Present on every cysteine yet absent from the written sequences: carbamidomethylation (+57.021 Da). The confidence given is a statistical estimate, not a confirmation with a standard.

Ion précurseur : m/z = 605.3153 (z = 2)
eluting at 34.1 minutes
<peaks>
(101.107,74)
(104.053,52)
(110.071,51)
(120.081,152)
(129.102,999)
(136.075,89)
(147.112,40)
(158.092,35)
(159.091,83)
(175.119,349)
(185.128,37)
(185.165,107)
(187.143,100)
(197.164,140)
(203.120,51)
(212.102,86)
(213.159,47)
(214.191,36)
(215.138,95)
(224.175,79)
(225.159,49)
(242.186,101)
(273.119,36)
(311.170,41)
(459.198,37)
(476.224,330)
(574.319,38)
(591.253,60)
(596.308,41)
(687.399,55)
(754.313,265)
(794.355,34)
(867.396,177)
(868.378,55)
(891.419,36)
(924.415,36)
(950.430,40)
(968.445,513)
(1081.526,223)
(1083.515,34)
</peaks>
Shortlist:
  KLTIYDWDR: 99%
Precursor mass error: -2.4 ppm
Matched intensity: 57%
From protein: Myoferlin (MYOF, Q9NZM1)
Residues: 439-447
Species: Homo sapiens
Neutral mass: 1208.616 Da
Ion assignments: 175.119 [y1 +R] | 476.224 [y3 +WD] | 591.253 [y4 +D] | 754.313 [y5 +Y] | 867.396 [y6 +I] | 968.445 [y7 +T] | 1081.526 [y8 +L] | 242.186 [b2 +KL] | 158.092 [y1-NH3] | 273.119 [y2-NH3] | 459.198 [y3-NH3] | 950.430 [y7-H2O] | 224.175 [b2-H2O] | 225.159 [b2-NH3] | 101.107 [a1] | 214.191 [a2] | 596.308 [p-H2O 2+] | 187.143 [internal-LT-CO] | 215.138 [internal-LT] | 136.075 [imm Y] | 159.091 [imm W]

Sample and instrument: The material is from Homo sapiens. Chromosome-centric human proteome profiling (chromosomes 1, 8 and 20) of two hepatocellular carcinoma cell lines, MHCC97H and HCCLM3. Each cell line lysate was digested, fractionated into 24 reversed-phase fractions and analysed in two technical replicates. Conditions of this sample: run type: fraction series; strain: MHCC97H; material: cells; health: hepatocellular carcinoma; method: Q Exactive, data-dependent LC-MS/MS. Note that fragmentation was by HCD.